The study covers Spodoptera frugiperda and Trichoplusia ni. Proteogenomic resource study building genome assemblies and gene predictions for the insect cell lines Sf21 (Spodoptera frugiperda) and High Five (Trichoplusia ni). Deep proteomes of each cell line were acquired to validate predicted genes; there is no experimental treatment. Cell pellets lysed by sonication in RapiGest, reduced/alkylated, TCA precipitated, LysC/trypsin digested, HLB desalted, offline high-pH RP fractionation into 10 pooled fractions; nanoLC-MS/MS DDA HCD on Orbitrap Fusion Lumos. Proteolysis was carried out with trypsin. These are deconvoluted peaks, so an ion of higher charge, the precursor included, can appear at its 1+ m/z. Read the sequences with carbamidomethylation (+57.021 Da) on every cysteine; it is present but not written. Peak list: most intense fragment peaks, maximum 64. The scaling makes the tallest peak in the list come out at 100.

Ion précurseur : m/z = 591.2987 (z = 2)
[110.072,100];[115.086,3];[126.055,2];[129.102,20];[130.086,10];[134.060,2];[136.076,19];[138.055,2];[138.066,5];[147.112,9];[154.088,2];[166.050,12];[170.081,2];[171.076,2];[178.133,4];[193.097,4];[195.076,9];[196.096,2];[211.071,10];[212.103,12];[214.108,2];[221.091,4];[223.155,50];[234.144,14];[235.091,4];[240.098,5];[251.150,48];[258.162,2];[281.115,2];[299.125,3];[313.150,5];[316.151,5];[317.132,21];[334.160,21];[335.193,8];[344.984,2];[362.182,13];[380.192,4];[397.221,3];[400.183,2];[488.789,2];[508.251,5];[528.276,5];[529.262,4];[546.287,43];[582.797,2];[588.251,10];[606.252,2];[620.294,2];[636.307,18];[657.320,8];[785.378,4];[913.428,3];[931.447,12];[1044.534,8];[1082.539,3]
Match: HLEQQPNTSK, 99%
Formula: C49H80N16O18; Calculated mass: 1180.5836 Da; Bonds covered: 8 of 9
Annotated peaks:
immonium H 110.072
y1-H2O 129.102
y1-NH3 130.086
y1 147.112
int. PN 212.103
a2 223.155
y2 234.144
b2 251.150
int. PNT 313.150
y3 335.193
b3-H2O 362.182
b3 380.192
int. PNTS 400.183
b4 508.251
y5-H2O 528.276
y5-NH3 529.262
y5 546.287
b5 636.307
y6-NH3 657.320
y7-NH3 785.378
y8-H2O 913.428
y8 931.447
y9 1044.534